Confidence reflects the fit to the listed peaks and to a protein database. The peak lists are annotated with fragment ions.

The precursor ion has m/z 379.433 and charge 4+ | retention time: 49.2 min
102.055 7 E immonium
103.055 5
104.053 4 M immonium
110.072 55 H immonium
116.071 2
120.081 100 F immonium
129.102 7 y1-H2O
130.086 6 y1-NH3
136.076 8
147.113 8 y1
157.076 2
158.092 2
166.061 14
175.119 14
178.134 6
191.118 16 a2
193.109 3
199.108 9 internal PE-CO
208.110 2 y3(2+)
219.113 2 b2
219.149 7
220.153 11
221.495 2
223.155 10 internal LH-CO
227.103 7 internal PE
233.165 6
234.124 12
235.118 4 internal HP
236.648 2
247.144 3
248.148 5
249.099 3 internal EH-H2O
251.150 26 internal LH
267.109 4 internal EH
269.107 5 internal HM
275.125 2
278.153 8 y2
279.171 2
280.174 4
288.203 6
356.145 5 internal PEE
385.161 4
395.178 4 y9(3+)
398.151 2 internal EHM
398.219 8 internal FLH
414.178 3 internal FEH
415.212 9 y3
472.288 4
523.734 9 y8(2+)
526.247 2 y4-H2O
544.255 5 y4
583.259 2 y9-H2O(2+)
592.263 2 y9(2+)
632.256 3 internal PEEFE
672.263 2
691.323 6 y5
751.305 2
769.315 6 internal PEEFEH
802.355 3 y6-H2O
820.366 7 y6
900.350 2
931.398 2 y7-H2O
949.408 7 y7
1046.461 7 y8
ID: AFLHPEEFEHMK, 99%
Mods: none
Molecular formula: C70H99N17O19S
Matched intensity: 74%
From protein: Reticulocalbin-1 (RCN1, Q15293)
Position in protein: 193-204
Taxon: Homo sapiens
Precursor neutral mass: 1513.703 Da
Order not fixed by the main ion series: A1-F2

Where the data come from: Taxonomy: Homo sapiens. Recorded for this sample: material: kidney tissue; method: LC-MS/MS, Q Exactive HF. MS/MS fragmentation: HCD.